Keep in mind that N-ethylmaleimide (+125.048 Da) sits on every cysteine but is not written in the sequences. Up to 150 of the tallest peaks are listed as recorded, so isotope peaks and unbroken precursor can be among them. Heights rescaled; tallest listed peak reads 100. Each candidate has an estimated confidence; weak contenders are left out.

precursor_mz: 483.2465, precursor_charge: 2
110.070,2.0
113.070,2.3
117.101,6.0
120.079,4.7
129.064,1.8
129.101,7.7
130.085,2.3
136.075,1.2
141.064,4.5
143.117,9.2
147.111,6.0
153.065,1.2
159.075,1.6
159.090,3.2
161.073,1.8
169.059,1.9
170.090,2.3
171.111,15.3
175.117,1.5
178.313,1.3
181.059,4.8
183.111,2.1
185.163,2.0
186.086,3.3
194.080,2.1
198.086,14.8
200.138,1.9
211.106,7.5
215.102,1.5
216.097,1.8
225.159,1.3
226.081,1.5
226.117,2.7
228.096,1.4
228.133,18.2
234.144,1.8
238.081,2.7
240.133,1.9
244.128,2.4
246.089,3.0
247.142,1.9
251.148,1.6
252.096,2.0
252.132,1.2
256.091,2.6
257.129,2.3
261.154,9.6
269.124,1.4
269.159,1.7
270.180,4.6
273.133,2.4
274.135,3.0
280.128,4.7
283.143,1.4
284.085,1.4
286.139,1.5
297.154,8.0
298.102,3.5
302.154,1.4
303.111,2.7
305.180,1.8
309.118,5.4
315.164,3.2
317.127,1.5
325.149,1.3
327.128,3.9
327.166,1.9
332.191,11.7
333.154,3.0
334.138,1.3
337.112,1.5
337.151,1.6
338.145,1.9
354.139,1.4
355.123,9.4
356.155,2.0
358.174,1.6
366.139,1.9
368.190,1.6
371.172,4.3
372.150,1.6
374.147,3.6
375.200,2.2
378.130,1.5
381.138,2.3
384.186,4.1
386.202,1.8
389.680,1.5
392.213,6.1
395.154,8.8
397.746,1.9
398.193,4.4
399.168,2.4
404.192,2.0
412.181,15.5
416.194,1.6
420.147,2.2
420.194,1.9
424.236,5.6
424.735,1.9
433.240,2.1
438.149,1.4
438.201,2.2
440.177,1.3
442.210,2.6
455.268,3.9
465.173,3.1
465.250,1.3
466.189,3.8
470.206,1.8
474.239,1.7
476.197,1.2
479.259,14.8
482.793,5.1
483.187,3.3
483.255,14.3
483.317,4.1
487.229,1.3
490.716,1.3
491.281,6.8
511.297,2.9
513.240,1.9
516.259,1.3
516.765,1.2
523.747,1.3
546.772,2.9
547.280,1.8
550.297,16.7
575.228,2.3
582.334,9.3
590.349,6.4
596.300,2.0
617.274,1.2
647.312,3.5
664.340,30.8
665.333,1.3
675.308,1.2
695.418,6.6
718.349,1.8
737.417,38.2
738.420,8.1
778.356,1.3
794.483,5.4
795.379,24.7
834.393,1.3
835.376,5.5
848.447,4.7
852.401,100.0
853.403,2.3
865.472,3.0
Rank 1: IGMNAFANK
Conf.: 0.99
Also possible: -
Elemental formula: C42H68N12O12S; Monoisotopic mass: 964.4800 Da; Cleavages seen: 8 of 8; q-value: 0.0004; Neutral mass: 964.478 Da; Residues whose order the peaks leave open: none
Peak assignments:
147.111  y1
261.154  y2
332.191  y3
479.259  y4
240.133  y4++
550.297  y5
664.340  y6
795.379  y7
398.193  y7++
852.401  y8
171.111  b2
302.154  b3
416.194  b4
487.229  b5
129.101  y1-H2O
130.085  y1-NH3
244.128  y2-NH3
315.164  y3-NH3
647.312  y6-NH3
778.356  y7-NH3
389.680  y7-NH3++
835.376  y8-NH3
399.168  b4-NH3
470.206  b5-NH3
617.274  b6-NH3
143.117  a2
474.239  prec-H2O++
186.086  NA internal
246.089  MN internal
303.111  GMN internal
317.127  MNA internal
333.154  NAF internal
374.147  GMNA internal
404.192  NAFA internal
120.079  F immonium
853.403  y8 M+1

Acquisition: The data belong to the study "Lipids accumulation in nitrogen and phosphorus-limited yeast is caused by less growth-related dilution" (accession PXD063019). The study covers Yarrowia lipolytica and Rhodotorula toruloides. Proteins were digested with trypsin. Fragmentation = HCD.